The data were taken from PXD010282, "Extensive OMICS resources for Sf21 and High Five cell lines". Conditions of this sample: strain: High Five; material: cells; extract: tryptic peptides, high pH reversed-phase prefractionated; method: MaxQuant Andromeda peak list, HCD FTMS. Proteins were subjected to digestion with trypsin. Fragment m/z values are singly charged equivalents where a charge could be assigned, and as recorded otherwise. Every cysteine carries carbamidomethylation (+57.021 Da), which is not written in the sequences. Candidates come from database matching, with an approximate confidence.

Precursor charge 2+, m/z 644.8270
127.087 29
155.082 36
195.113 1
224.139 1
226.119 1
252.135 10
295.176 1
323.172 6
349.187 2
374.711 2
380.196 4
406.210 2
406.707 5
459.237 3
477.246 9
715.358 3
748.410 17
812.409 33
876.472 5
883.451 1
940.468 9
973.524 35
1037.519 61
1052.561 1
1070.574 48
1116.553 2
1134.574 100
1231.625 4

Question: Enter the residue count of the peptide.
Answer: It has 13 residues.

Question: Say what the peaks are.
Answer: 715.358 = y6; 812.409 = y7 +P; 406.707 = y7++; 883.451 = y8 +A; 940.468 = y9 +G; 1037.519 = y10 +P; 1134.574 = y11 +P; 1231.625 = y12 +P; 155.082 = b2 +GP; 252.135 = b3 +P; 349.187 = b4 +P; 406.210 = b5 +G; 477.246 = b6 +A; 748.410 = y7-CH4SO; 374.711 = y7-CH4SO++; 876.472 = y9-CH4SO; 973.524 = y10-CH4SO; 1070.574 = y11-CH4SO; 459.237 = b6-H2O; 127.087 = a2; 224.139 = a3; 195.113 = int(PP); 226.119 = int(PQ); 323.172 = int(PPQ)

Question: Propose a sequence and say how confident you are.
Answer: GPPPGAPPQM[Oxidation]APR
Match confidence: strong, 95%
Alternatives: none in contention

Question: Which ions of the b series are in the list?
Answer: b2, b3, b4, b5 and b6.

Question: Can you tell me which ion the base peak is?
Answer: m/z 1134.574 is y11: the last 11 residues (PPGAPPQMAPR), charge 1+.

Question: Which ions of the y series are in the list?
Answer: y6, y7, y8, y9, y10, y11 and y12.